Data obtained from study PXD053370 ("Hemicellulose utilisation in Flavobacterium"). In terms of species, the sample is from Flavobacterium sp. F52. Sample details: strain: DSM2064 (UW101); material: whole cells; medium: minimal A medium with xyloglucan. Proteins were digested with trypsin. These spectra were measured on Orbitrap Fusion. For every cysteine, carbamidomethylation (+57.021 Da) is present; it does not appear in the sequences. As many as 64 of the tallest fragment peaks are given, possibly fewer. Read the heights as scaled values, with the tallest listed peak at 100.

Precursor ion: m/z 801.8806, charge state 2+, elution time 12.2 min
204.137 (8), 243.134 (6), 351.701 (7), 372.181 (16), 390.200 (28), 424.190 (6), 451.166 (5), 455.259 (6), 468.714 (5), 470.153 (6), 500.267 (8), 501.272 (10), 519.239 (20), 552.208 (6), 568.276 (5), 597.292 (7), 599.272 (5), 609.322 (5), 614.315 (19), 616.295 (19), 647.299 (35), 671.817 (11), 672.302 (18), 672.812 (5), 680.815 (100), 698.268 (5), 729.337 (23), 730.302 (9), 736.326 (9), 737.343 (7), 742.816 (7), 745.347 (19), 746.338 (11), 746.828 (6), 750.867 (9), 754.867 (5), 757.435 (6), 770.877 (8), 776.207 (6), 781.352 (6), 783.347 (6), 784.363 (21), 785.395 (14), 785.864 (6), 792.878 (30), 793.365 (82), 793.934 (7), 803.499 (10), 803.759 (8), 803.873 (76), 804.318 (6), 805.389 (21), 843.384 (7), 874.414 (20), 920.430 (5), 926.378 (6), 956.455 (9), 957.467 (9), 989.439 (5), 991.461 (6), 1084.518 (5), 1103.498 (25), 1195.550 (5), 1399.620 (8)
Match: LEEKNDNLQEADGK
Assignment confidence: very high
Chemical formula: C65H107N19O28
Calculated monoisotopic mass: 1601.7533 Da
Mass error: -4.1 ppm
Intensity explained: 61%
Backbone bonds with an ion: 11 of 13
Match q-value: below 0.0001
From protein: DUF349 domain containing protein (NU08_3842, A0A444VTU9)
Measured neutral mass: 1601.747 Da
Order not shown by the fragments: A11-D12, G13-K14
Labelled peaks: 204.137: y_2 | 390.200: y_4 | 519.239: y_5 | 647.299: y_6 | 874.414: y_8 | 989.439: y_9 | 1103.498: y_10 | 616.295: y_11 2+ | 680.815: y_12 2+ | 745.347: y_13 2+ | 243.134: b_2 | 372.181: b_3 | 500.267: b_4 | 614.315: b_5 | 729.337: b_6 | 843.384: b_7 | 956.455: b_8 | 1084.518: b_9 | 1399.620: b_12 | 671.817: y_12-H2O 2+ | 672.302: y_12-NH3 2+ | 736.326: y_13-H2O 2+ | 597.292: b_5-NH3 | 1195.550: b_10-H2O | 792.878: precursor-H2O 2+ | 793.365: precursor-NH3 2+ | 957.467: b_8 M+1